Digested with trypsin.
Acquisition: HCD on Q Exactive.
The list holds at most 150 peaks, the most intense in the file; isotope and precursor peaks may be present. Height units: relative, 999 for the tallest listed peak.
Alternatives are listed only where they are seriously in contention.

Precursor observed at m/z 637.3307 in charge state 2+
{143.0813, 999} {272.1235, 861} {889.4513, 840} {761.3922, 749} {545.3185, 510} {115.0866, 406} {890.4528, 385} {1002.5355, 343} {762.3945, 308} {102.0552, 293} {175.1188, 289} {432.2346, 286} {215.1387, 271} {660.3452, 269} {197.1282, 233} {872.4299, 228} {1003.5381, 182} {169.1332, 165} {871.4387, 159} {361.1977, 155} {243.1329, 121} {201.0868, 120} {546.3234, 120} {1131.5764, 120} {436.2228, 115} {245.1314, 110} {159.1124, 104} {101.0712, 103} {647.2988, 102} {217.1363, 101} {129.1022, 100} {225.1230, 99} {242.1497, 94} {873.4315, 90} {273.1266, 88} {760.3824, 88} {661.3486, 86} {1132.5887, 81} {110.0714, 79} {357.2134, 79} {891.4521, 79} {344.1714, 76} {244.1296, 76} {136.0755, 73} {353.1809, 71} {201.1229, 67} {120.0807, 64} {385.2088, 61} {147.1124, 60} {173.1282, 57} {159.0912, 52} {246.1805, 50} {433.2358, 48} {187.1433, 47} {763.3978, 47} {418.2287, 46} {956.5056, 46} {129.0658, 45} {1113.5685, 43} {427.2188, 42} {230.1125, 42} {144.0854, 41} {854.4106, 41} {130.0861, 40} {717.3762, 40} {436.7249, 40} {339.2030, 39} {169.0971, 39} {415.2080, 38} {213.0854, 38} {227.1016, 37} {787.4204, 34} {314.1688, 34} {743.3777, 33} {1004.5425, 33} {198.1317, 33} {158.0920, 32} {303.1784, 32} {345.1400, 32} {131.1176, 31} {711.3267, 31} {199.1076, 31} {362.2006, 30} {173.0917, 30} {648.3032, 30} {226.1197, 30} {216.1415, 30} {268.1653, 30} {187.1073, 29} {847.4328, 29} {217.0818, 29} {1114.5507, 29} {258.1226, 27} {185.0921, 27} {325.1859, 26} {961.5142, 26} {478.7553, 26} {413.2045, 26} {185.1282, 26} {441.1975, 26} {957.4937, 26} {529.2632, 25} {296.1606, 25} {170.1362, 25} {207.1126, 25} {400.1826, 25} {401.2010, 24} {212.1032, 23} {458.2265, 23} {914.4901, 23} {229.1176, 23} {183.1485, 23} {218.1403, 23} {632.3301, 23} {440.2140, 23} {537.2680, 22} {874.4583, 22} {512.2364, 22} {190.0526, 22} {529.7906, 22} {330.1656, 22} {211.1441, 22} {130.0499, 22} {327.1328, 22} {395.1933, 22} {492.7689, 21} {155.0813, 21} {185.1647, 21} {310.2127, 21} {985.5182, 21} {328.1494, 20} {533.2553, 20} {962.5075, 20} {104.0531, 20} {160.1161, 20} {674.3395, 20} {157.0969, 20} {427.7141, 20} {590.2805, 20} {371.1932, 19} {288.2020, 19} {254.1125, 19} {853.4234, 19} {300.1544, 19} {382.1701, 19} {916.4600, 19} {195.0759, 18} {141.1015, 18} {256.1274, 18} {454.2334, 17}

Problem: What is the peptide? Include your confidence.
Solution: AAEIQTDIAWR - 99%

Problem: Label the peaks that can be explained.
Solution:
101.07 Imm-Q
102.06 Imm-E
115.09 a2
143.08 b2
144.09 b2 13C
158.09 y1-NH3
159.09 Imm-W
173.09 int(AE-CO)
175.12 y1
185.13 int(IA)
201.09 int(AE)
201.12 int(DI-CO)
212.10 int(QT-H2O)
215.14 int(EI-CO)
216.14 int(EI-CO) 13C
217.08 int(TD)
225.12 int(EI-H2O)
229.12 int(DI)
230.11 int(QT)
242.15 int(IQ)
243.13 int(EI)
244.13 a3
254.11 b3-H2O
258.12 int(AW)
272.12 b3
273.13 b3 13C
296.16 int(AEI-H2O)
300.15 int(DIA)
314.17 int(AEI)
330.17 int(TDI)
344.17 y2-NH3
345.14 int(QTD)
353.18 int(EIQ-H2O)
357.21 a4
361.20 y2
362.20 y2 13C
371.19 int(EIQ)
385.21 b4
401.20 int(TDIA)
415.21 y3-NH3
432.23 y3
433.24 y3 13C
436.22 y7-H2O 2+
436.72 y7-H2O 2+ 13C
458.23 int(IQTD)
492.77 y8-H2O 2+
545.32 y4
546.32 y4 13C
660.35 y5
661.35 y5 13C
711.33 b7-H2O
743.38 y6-H2O
761.39 y6
762.39 y6 13C
763.40 y6 13C2
871.44 y7-H2O
872.43 y7-NH3
873.43 y7-NH3 13C
889.45 y7
890.45 y7 13C
891.45 y7 13C2
1002.54 y8
1003.54 y8 13C
1004.54 y8 13C2
1113.57 y9-H2O
1114.55 y9-NH3
1131.58 y9
1132.59 y9 13C

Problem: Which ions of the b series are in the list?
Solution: b2, b3 and b4.

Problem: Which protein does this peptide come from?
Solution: Surfeit locus protein 6 homolog (Surf6, Q9VDS6), residues 231 to 241.

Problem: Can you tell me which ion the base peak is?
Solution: Ion: b2. m/z: 143.0813. Corresponds to the first 2 residues (AA), charge 1+.